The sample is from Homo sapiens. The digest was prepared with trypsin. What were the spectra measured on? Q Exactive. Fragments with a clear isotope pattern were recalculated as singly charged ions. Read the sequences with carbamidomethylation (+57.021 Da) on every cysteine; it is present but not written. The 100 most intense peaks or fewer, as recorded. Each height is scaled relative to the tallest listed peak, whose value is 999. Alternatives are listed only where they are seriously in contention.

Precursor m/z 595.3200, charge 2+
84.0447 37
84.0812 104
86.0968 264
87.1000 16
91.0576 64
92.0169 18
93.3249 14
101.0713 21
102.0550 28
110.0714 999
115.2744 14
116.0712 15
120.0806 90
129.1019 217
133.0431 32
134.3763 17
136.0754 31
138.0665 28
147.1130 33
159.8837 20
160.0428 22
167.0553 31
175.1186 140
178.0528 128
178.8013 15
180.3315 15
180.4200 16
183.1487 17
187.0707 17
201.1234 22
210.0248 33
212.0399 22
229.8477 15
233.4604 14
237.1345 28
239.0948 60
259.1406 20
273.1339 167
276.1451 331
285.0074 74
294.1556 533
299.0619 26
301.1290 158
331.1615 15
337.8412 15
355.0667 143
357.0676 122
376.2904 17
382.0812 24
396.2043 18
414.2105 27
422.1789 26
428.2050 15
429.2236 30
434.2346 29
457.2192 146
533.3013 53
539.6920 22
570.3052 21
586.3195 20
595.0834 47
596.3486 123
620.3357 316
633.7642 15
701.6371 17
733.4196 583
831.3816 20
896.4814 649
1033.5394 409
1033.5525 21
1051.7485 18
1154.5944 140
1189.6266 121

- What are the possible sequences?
  GVHYISVSATR
Conf.: near certain
Next best: none in contention

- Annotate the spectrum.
  110.0714 is immonium H, 896.4814 is y8, 733.4196 is y7, 294.1556 is b3, 1033.5394 is y9, 276.1451 is b3-H2O, 620.3357 is y6, 86.0968 is immonium L/I, 129.1019 is a2, 273.1339 is int(HY-CO), 301.1290 is int(HY), 457.2192 is b4, 175.1186 is y1, 1189.6266 is prec, 533.3013 is y5, 136.0754 is immonium Y, 429.2236 is a4, 434.2346 is y4, 237.1345 is int(VH), 414.2105 is int(HYI), 201.1234 is int(IS), 570.3052 is b5, 259.1406 is y2-NH3, 586.3195 is prec-H2O^2+, 87.1000 is immonium L/I isotope

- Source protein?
  Dystroglycan 1 (DAG1, Q14118), residues 127 to 137.